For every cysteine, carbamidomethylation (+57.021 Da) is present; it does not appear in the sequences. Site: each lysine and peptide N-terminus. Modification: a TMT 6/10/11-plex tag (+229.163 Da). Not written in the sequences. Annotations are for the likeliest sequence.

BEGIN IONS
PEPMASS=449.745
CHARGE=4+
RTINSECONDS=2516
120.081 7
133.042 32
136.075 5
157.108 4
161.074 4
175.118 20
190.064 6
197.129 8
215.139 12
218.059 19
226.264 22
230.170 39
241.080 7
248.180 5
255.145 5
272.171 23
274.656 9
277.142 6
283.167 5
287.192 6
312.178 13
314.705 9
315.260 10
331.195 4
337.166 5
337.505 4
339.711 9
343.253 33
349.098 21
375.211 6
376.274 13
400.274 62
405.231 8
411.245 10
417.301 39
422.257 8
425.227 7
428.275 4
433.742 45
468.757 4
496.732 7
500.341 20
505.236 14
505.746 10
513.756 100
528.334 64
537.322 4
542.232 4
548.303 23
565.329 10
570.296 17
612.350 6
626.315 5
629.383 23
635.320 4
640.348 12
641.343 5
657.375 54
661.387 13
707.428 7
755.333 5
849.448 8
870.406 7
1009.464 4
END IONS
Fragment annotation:
y1	175.118
y2	272.171
y3	428.275
y4	565.329
y4++	283.167
y5++	339.711
y6++	405.231
y7++	433.742
y8++	513.756
y9++	570.296
b1	343.253
b2	400.274
b3	528.334
b4	657.375
y1-H2O	157.108
y2-NH3	255.145
y3-NH3	411.245
y4-NH3	548.303
y4-NH3++	274.656
y5-NH3	661.387
y5-NH3++	331.195
y7-NH3	849.448
y7-NH3++	425.227
b4-NH3	640.348
a1	315.260
a3	500.341
a4	629.383
internal-CG-CO	190.064
internal-CG	218.059
internal-CGM	349.098
immonium C(cam)	133.042
cleaved tag	230.170
What it could be:
- LGQELCGMLHRPR | 99%
Formula: C73[13C]4H131N24[15N]O20S2 | Calculated mass: 1794.9548 Da | From protein: Protein flightless-1 homolog (FLII, Q13045) | Position in protein: 803-815 | Organism: Homo sapiens | Observed mass: 1794.951 Da | Residues the ladder does not order: none

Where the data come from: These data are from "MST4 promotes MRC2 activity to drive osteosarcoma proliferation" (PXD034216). Species of origin: Homo sapiens. Conditions of this sample: strain: SaOS-2; material: osteosarcoma cells; tmt mix: MST4 overexpression and empty vector control, three replicates each. Peptides were produced with trypsin as the protease. MS instrument: Orbitrap Fusion | fragmentation: HCD.